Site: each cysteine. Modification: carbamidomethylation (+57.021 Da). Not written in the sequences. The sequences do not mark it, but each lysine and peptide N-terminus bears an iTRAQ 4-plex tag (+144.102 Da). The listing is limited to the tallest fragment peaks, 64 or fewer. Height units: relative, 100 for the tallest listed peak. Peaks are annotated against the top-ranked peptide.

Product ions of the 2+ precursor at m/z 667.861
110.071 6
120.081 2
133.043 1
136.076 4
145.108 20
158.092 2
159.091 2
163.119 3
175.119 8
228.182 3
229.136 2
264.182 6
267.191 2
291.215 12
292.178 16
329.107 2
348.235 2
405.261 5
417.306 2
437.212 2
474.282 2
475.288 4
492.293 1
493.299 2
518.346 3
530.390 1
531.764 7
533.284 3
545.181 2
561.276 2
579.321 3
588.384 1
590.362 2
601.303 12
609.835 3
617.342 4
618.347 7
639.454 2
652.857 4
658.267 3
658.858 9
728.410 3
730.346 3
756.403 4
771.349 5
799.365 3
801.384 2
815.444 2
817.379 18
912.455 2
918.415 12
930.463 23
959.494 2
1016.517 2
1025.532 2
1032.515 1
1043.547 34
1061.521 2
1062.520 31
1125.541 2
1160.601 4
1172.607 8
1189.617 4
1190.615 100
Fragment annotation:
- 291.215: y1 +K
- 348.235: y2 +G
- 492.293: y4 +GS
- 579.321: y5 +S
- 730.346: y6 +E(na)
- 817.379: y7 +S
- 930.463: y8 +L
- 1043.547: y9 +L
- 292.178: b1 +F
- 405.261: b2 +L
- 518.346: b3 +L
- 756.403: b5 +SE(na)
- 474.282: y4-H2O
- 799.365: y7-H2O
- 912.455: y8-H2O
- 1025.532: y9-H2O
- 264.182: a1
- 728.410: a5
- 658.858: precursor-H2O 2+
- 120.081: imm(F)
- 145.108: cleaved tag
Match: FLLSESGSGK, carrying a sodium ion in place of a proton (+21.982 Da) at an undetermined site
Confidence in the match: 90%
Could also be: none
Organism: Mus musculus

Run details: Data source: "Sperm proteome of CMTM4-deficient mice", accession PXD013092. Sample species: Mus musculus. Experimental condition: material: sperm; itraq mix: Cmtm4 knockout and wild type. Peptides were generated by digestion with trypsin. The instrument was Q Exactive.